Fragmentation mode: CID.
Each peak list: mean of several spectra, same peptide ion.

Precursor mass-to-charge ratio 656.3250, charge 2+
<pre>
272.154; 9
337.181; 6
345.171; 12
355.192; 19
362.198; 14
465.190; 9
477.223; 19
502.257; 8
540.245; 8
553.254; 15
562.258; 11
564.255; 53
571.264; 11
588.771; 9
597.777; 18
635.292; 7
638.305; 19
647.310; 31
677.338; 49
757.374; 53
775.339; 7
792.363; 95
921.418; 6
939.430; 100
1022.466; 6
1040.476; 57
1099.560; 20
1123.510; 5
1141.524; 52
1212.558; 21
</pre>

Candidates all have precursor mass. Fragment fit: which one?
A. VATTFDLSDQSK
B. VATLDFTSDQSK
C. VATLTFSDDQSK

It's A: VATTFDLSDQSK. Matched ions (b and y): 12 for A, 8 for B and 7 for C.

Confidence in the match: 99%
Peak identities: {"362.20": "y3", "477.22": "y4", "564.26": "y5", "677.34": "y6", "792.36": "y7", "939.43": "y8", "1040.48": "y9", "1141.52": "y10", "571.26": "y10++", "1212.56": "y11", "272.15": "b3", "635.29": "b6", "345.17": "y3-NH3", "775.34": "y7-NH3", "921.42": "y8-H2O", "1022.47": "y9-H2O", "1123.51": "y10-H2O", "562.26": "y10-H2O++", "597.78": "y11-H2O++", "355.19": "b4-H2O", "502.26": "b5-H2O", "647.31": "p-H2O++", "465.19": "int(TTFD)"}